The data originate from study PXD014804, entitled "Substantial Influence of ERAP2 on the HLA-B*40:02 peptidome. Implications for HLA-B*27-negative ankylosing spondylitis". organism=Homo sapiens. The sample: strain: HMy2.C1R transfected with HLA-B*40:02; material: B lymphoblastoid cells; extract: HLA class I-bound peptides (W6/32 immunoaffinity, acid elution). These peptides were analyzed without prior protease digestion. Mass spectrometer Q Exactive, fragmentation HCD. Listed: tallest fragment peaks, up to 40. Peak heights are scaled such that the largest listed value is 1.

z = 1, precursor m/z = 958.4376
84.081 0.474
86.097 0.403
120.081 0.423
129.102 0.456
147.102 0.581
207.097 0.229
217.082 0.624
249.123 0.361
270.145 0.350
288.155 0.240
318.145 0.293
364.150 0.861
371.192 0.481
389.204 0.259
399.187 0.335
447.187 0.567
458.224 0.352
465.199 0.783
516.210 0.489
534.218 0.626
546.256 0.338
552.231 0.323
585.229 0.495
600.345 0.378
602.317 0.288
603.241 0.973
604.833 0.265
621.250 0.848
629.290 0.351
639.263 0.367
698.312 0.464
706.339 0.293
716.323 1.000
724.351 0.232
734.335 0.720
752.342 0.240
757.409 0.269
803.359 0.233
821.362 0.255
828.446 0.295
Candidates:
1) SEFTSSLST [99%]
Molecular formula: C40H63N9O18 | Calculated mass: 957.4291 Da | Mass error: +1.3 ppm | Bonds covered: 6 of 8 | From protein: Serine/threonine-protein phosphatase 6 regulatory subunit 3 (PPP6R3, Q5H9R7) | Residues: 724-732 | Species: Homo sapiens | Measured neutral mass: 957.430 Da
Matched peaks:
y2	207.097
b2	217.082
b3	364.150
b4	465.199
b5	552.231
b6	639.263
b7	752.342
y4-H2O	389.204
y7-H2O	724.351
b4-H2O	447.187
b5-H2O	534.218
b6-H2O	621.250
b7-H2O	734.335
b8-H2O	821.362
FT internal	249.123
SSL-H2O internal	270.145
SSL internal	288.155
L/I immonium	86.097
F immonium	120.081